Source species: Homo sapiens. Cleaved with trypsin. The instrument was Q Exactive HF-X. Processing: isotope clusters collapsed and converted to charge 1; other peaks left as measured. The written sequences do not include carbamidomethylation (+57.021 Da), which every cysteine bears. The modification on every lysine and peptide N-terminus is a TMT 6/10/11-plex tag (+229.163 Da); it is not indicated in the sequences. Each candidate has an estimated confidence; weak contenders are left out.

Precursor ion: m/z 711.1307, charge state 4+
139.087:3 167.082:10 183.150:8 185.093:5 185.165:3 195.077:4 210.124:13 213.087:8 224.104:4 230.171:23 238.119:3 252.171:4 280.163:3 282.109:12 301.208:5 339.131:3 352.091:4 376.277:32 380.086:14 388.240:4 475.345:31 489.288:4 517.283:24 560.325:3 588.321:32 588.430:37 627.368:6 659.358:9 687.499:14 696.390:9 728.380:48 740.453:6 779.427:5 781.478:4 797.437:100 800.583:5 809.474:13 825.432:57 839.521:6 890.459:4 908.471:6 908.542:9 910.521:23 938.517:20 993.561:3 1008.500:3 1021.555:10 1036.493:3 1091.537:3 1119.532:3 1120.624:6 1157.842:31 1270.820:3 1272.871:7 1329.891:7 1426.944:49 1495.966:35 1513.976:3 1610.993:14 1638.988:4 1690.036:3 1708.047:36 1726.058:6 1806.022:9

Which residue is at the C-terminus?
That is lysine (K).

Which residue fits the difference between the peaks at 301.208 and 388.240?
The difference is 87.032, which corresponds to serine (S), residue mass 87.032.

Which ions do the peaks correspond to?
376.277 → y1 +K
475.345 → y2 +V
588.430 → y3 +I
687.499 → y4 +V
800.583 → y5 +L
1157.842 → y6 +K
1272.871 → y7 +D
1329.891 → y8 +G
1426.944 → y9 +P
1806.022 → y12 +PDS(ph)
301.208 → b1 +A
388.240 → b2 +S
517.283 → b3 +E
588.321 → b4 +A
659.358 → b5 +A
1036.493 → b8 +S(ph)PL
1495.966 → y10-98
1610.993 → y11-98
1708.047 → y12-98
825.432 → b7-98
938.517 → b8-98
489.288 → a3
560.325 → a4
1008.500 → a8
185.093 → internal-PD-28
213.087 → internal-PD
380.086 → internal-PDS(ph)
627.368 → internal-PGDK
740.453 → internal-PGDKL
839.521 → internal-PGDKLV
230.171 → intact tag

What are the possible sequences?
ASEAAS(ph)PLPDS(ph)PGDKLVIVK (prob. 0.99)

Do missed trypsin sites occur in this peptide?
Yes, 1; the enzyme did not cut after K15.

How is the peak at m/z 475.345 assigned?
m/z 475.345 represents y2, namely the last 2 residues (VK), charge 1+.

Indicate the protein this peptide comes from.
Tensin-3 (TNS3, Q68CZ2), residues 1144 to 1163.